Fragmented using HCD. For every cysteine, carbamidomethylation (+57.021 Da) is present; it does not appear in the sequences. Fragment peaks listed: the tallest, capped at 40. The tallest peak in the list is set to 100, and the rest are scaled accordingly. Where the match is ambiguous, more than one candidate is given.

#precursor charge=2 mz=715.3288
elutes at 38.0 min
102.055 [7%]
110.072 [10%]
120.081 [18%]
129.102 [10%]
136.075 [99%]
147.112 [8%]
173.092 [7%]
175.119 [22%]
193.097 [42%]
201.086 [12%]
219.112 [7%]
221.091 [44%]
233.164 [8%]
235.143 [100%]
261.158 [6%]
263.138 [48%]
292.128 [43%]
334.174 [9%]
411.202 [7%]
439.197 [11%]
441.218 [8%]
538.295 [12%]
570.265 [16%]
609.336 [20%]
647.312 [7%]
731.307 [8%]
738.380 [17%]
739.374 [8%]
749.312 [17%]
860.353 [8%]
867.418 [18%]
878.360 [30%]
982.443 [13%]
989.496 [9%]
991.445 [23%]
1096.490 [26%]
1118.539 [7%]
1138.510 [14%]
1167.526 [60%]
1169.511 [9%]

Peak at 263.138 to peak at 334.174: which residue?
Observed 71.036, residue mass 71.037, matched to alanine (A).

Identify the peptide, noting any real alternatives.
YVANDEEASYLR 90%

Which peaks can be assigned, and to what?
235.143 a2, 136.075 immonium Y, 1167.526 y10, 263.138 b2, 1096.490 y9, 175.119 y1, 609.336 y5, 867.418 y7, 738.380 y6, 982.443 y8, 538.295 y4, 201.086 internal-EA, 334.174 b3, 102.055 immonium E, 173.092 internal-EA-CO

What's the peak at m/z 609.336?
m/z 609.336 = y5; the last 5 residues (ASYLR), charge 1+.

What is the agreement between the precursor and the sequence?
Calculation gives m/z 715.3333, hence an error of -6.3 ppm.

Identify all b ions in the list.
b2 and b3.